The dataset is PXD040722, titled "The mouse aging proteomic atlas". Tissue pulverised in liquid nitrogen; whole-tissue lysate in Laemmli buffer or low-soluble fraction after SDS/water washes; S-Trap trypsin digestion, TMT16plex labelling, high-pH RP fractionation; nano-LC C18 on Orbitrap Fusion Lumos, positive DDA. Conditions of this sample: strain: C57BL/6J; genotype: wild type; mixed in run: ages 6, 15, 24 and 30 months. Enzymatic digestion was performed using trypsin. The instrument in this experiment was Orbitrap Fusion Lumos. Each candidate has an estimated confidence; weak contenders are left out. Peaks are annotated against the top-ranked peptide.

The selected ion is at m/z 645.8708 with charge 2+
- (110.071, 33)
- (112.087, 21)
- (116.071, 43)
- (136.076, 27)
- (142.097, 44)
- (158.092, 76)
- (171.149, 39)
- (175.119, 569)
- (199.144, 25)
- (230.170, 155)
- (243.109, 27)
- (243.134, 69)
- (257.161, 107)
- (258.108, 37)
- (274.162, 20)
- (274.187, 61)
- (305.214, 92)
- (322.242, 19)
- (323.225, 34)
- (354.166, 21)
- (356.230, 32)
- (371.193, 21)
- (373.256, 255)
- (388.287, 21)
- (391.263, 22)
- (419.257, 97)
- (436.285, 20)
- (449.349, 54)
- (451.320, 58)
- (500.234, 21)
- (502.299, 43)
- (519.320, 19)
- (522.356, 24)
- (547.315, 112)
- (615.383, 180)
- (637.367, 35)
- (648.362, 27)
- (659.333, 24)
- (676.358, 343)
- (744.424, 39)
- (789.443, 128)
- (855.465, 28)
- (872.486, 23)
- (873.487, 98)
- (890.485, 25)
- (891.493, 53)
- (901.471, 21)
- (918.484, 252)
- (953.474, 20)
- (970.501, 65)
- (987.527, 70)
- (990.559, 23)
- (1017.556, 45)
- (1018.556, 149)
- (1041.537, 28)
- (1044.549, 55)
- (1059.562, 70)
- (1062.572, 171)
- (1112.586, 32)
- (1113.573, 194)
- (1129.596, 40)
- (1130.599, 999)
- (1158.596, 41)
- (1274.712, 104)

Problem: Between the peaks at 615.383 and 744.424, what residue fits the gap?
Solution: Between the peaks lies a gap of 129.041, matching glutamate (E), for which the residue mass is 129.043.

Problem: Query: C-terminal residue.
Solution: R (arginine).

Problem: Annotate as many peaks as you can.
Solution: 175.119 (y1 +R), 274.187 (y2 +V), 373.256 (y3 +V), 502.299 (y4 +E), 615.383 (y5 +L), 744.424 (y6 +E), 872.486 (y7 +Q), 419.257 (b1 +(+304.21)-N), 547.315 (b2 +Q), 676.358 (b3 +E), 789.443 (b4 +L), 918.484 (b5 +E), 1017.556 (b6 +V), 158.092 (y1-17), 257.161 (y2-17), 356.230 (y3-17), 855.465 (y7-17), 659.333 (b3-17), 391.263 (a1), 519.320 (a2), 648.362 (a3), 890.485 (a5), 171.149 (internal-VV-28), 199.144 (internal-VV), 243.134 (internal-EL), 258.108 (internal-QE), 371.193 (internal-QEL), 500.234 (internal-QELE), 112.087 (immonium R-17), 305.214 (whole tag)

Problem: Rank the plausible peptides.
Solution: (+304.21)-NQELEVVR
Confidence: 0.99

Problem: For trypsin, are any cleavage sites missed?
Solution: It has none.

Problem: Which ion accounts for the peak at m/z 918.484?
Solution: m/z 918.484 is due to b5, that is, the first 5 residues (NQELE), charge 1+.

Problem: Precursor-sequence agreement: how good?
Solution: From the calculated m/z, 645.8705, an error of +0.5 ppm follows.

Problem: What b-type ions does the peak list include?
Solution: b1, b2, b3, b4, b5 and b6.